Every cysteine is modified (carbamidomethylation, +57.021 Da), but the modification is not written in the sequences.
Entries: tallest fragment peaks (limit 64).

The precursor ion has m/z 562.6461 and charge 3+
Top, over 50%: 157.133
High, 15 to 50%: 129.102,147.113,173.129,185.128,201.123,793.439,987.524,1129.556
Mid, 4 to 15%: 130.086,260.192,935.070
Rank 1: ALSLNSIGHYQEILK
ID confidence: fairly high
PTMs: none
Calculated monoisotopic mass: 1684.9148 Da
Share of listed intensity explained: 91%
Backbone bonds with an ion: 5 of 14
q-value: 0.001
Organism: Streptococcus pneumoniae
Marked peaks:
| m/z | ion |
|---|---|
| 157.133 | a_2 |
| 173.129 | int LS-CO |
| 147.113 | y_1 |
| 987.524 | y_8 |
| 201.123 | int LS |
| 185.128 | b_2 |
| 129.102 | y_1-H2O |
| 793.439 | y_6 |
| 260.192 | y_2 |
| 130.086 | y_1-NH3 |

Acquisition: Organisms in this study: Streptococcus pneumoniae TIGR4 and Streptococcus pneumoniae D39. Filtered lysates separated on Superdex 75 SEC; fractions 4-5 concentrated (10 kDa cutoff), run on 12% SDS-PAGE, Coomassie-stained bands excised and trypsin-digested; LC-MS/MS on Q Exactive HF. Proteolysis: trypsin. For these measurements the instrument was Q Exactive HF.